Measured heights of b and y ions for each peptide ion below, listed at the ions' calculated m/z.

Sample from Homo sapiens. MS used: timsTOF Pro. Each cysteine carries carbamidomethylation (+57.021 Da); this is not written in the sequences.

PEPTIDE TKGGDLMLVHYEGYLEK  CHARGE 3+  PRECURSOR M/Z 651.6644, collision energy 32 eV
459.220   919 "b5", 519.748   999 "y8++", 552.303   193 "y4", 609.324   451 "y5"
839.419   145 "b15++", 862.422   677 "y15++", 915.497   322 "b9", 1038.489   177 "y8"
1137.557   951 "y9"

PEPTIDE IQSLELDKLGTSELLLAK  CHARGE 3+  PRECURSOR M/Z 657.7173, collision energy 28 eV
329.182   333 "b3", 437.766   290 "y8++", 557.402   55 "y5", 571.309   55 "b5"
586.866   148 "y11++", 684.393   148 "b6", 700.922   709 "y13++", 765.443   327 "y14++"
799.420   68 "b7", 865.501   999 "y16++", 927.515   191 "b8", 929.530   111 "y17++"
931.546   123 "y9"

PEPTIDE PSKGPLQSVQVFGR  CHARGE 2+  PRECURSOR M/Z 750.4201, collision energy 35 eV
185.092   908 "b2", 313.187   999 "b3", 370.208   246 "b4", 379.209   130 "y3"
478.277   428 "y4", 580.345   117 "b6", 606.336   610 "y5", 705.404   649 "y6"
708.404   649 "b7", 792.436   765 "y7", 795.436   298 "b8", 920.495   532 "y8"
1022.563   493 "b10", 1121.631   804 "b11", 1130.632   714 "y10", 1187.653   843 "y11"
1268.700   246 "b12", 1315.748   675 "y12"

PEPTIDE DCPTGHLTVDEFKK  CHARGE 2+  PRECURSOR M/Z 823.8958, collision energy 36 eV
474.165   680 "b4", 551.319   957 "y4", 666.346   999 "y5", 668.246   553 "b6"
781.330   765 "b7", 866.462   234 "y7", 979.546   489 "y8", 981.446   213 "b9"
1096.473   617 "b10", 1225.515   255 "b11", 1371.727   914 "y12", 1372.584   383 "b12"

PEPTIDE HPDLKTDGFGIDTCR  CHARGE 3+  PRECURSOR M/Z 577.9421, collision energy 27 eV
404.203   937 "b7++", 436.197   412 "y3", 463.230   687 "b4", 534.759   275 "b10++"
551.224   512 "y4", 571.251   237 "y10++", 591.325   837 "b5", 635.298   649 "y11++"
664.308   300 "y5", 691.840   624 "y12++", 721.330   999 "y6", 749.354   312 "y13++"
779.354   562 "b14++", 797.880   699 "y14++", 864.421   762 "b8", 868.398   512 "y7"
925.420   612 "y8", 1040.447   687 "y9", 1141.494   137 "y10"

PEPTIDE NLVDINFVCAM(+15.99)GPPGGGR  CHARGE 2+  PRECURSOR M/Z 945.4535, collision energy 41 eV
442.230   958 "b4", 443.236   985 "y5", 669.357   153 "b6", 816.425   999 "b7"
1221.550   305 "y12", 1350.618   638 "b12", 1658.766   278 "b16"

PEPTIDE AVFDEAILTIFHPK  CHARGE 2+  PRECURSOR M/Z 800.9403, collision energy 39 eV
244.166   716 "y2", 381.224   791 "y3", 433.208   649 "b4", 528.293   175 "y4"
562.251   491 "b5", 633.288   400 "b6", 641.377   774 "y5", 742.425   999 "y6"
746.372   425 "b7", 855.509   425 "y7", 859.456   75 "b8", 968.593   416 "y8"
1039.630   300 "y9", 1168.672   75 "y10", 1283.699   483 "y11", 1357.715   175 "b12"
1430.768   325 "y12"

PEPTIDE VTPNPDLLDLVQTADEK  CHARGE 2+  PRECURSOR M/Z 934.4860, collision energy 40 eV
276.155   653 "y2", 391.182   487 "y3", 412.219   435 "b4", 462.219   435 "y4"
509.272   563 "b5", 563.267   922 "y5", 624.299   282 "b6", 691.326   666 "y6"
737.383   679 "b7", 790.394   320 "y7", 850.467   525 "b8", 903.478   410 "y8"
1018.505   230 "y9", 1078.578   833 "b10", 1131.589   371 "y10", 1177.646   410 "b11"
1244.673   128 "y11", 1305.705   115 "b12", 1359.700   551 "y12", 1456.753   999 "y13"
1570.796   589 "y14", 1667.849   243 "y15"

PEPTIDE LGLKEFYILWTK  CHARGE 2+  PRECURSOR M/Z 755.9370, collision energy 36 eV
412.292   132 "b4", 434.240   705 "y3", 541.334   838 "b5", 547.324   632 "y4"
660.408   441 "y5", 688.403   514 "b6", 823.471   940 "y6", 851.466   132 "b7"
964.550   925 "b8", 970.540   500 "y7", 1077.634   999 "b9", 1099.582   646 "y8"
1227.677   867 "y9", 1364.761   514 "b11"

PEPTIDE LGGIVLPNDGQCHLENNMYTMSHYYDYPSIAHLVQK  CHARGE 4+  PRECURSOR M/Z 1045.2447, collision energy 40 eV
228.134   504 "b3", 341.218   999 "b4", 374.240   555 "y3", 440.287   596 "b5"
553.371   535 "b6", 578.330   726 "y10++", 624.383   242 "y5", 992.589   91 "y9"
1155.652   515 "y10", 1270.679   91 "y11", 1288.091   343 "y21++", 1291.583   394 "b23++"
1477.684   676 "y24++", 1642.218   91 "b28++"

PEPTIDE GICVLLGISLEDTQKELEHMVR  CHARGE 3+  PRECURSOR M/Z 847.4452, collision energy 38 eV
331.143   331 "b3", 430.212   999 "b4", 543.296   688 "b5", 656.380   452 "b6"
693.346   378 "y11++", 713.401   331 "b7", 784.413   216 "y6", 814.409   283 "y13++"
826.486   169 "b8", 857.925   162 "y14++", 914.467   479 "y15++", 942.978   378 "y16++"
999.520   500 "y17++", 1000.024   223 "b18++", 1056.062   783 "y18++", 1105.596   283 "y19++"
1185.611   560 "y20++", 1270.657   189 "y10", 1385.684   61 "y11"

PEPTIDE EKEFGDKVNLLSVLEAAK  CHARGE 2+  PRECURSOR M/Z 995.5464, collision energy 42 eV
418.230   214 "y4", 706.304   856 "b6", 717.414   238 "y7", 830.498   500 "y8"
933.468   999 "b8", 1156.694   214 "y11", 1284.789   500 "y12"